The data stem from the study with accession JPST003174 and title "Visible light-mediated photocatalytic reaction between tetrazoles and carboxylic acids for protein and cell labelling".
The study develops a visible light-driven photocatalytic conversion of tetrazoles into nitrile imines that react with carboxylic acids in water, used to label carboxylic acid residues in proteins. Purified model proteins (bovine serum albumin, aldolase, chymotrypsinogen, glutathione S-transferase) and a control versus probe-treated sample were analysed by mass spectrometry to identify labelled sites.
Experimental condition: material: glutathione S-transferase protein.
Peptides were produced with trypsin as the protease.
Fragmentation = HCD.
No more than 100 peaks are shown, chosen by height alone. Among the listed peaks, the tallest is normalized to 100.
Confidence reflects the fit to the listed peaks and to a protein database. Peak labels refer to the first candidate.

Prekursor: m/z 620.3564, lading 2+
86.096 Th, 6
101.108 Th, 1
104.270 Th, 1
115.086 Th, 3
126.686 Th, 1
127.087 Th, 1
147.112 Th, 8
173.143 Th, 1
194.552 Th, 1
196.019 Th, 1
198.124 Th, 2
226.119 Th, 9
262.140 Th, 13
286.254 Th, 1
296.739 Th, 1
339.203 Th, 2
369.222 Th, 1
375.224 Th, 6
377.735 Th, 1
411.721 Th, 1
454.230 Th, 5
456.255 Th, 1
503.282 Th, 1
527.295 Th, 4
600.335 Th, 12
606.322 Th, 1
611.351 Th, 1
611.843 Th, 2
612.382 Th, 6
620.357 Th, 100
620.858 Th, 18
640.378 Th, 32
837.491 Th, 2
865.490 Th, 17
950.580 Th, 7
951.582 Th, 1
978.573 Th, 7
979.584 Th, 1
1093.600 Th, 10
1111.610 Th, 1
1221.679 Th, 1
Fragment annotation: 147.11: y1 +K, 262.14: y2 +D, 375.22: y3 +I, 503.28: y4 +Q, 600.34: y5 +P, 456.26: b3 +RIE[Carbamidomethyl], 527.30: b4 +A, 640.38: b5 +I, 369.22: b6^2 +P, 865.49: b7 +Q, 978.57: b8 +I, 1093.60: b9 +D, 612.38: a5, 837.49: a7, 950.58: a8, 611.35: parent-H2O^2, 611.84: parent-NH3^2, 620.36: parent^2, 198.12: int PQ-CO, 226.12: int PQ, 339.20: int IPQ, 454.23: int PQID, 86.10: L/I immonium, 101.11: K immonium, 620.86: parent^2 M+1, 951.58: a8 M+1, 979.58: b8 M+1
Interpretation: RIE[Carbamidomethyl]AIPQIDK
Conf.: 0.40
Lower-ranked matches: [Carbamidomethyl]-RIEAIPQIDK (0.30); none of these (0.30)
Positional isomers that this scan does not fully resolve.
Observed mass: 1238.698 Da